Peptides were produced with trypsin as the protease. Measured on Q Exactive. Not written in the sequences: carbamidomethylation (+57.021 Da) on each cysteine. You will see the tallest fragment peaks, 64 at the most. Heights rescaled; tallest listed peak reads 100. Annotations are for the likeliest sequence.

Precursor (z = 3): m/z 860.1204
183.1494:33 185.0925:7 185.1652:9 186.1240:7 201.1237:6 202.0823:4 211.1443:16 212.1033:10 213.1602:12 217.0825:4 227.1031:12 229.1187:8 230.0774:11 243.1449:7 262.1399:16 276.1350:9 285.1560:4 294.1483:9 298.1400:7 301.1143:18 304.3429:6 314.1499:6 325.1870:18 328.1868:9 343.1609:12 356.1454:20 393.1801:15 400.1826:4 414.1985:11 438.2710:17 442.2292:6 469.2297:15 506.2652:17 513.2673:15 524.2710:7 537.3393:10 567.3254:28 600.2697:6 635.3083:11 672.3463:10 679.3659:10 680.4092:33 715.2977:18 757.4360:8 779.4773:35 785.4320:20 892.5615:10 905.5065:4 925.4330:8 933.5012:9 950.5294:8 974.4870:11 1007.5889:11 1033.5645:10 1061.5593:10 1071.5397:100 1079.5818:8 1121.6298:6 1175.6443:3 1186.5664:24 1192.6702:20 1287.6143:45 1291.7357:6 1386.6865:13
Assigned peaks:
- 183.1494: PL-CO internal
- 185.1652: IV-CO internal
- 186.1240: GK internal
- 201.1237: VT internal
- 202.0823: DN-CO internal
- 211.1443: PL internal
- 212.1033: PN internal
- 213.1602: IV internal
- 217.0825: TD internal
- 227.1031: PE internal
- 229.1187: LD internal
- 230.0774: DN internal
- 243.1449: b3
- 262.1399: y2
- 285.1560: NAV internal
- 301.1143: DNA internal
- 325.1870: PNL internal
- 328.1868: VLD internal
- 343.1609: LDN internal
- 356.1454: PEE internal
- 393.1801: y3
- 400.1826: DNAV internal
- 414.1985: LDNA internal
- 438.2710: b9-NH3++
- 442.2292: VLDN internal
- 469.2297: LPEE internal
- 506.2652: y4
- 537.3393: PNLIV internal
- 567.3254: b6
- 600.2697: PEELM internal
- 635.3083: y5
- 679.3659: PLPEEL internal
- 680.4092: b7
- 715.2977: PEELMD internal
- 779.4773: b8
- 892.5615: b9
- 974.4870: y8
- 1007.5889: b10
- 1071.5397: y9
- 1121.6298: b11
- 1175.6443: b12-NH3
- 1186.5664: y10
- 1192.6702: b12
- 1287.6143: y11
- 1291.7357: b13
- 1386.6865: y12
Best match: GGKPNLIVLDNAVTDPLPEELMDK
Estimated probability: 99%
Mods: none
Error: +1.3 ppm
Explained intensity: 82%
Backbone bonds with an ion: 16 of 23
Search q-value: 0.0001
Order not shown by the fragments: G1-K3, P4-L6, L17-E19, D23-K24